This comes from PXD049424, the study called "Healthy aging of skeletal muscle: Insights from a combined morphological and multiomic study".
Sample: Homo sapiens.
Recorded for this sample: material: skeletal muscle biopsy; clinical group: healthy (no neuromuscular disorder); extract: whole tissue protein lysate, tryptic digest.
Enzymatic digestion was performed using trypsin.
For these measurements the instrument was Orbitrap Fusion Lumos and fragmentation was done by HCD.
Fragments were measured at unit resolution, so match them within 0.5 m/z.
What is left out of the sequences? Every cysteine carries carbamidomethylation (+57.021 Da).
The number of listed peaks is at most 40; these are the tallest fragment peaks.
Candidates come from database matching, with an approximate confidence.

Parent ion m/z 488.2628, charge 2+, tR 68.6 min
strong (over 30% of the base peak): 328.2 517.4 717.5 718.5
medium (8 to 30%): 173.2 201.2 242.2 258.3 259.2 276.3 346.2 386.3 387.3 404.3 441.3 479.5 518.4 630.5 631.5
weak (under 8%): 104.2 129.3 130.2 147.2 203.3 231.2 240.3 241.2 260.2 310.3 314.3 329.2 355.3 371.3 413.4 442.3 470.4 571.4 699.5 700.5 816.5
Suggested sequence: [Formyl]-MVSLLQEK (favoured)
Precursor neutral mass: 974.511 Da
Annotation:
147.2 y1
276.3 y2
404.3 y3
517.4 y4
630.5 y5
717.5 y6
816.5 y7
259.2 b2
346.2 b3
129.3 y1-H2O
258.3 y2-H2O
386.3 y3-H2O
387.3 y3-NH3
699.5 y6-H2O
241.2 b2-H2O
328.2 b3-H2O
441.3 b4-H2O
231.2 a2
479.5 precursor-H2O++
104.2 imm(M)
518.4 y4 M+1
631.5 y5 M+1
718.5 y6 M+1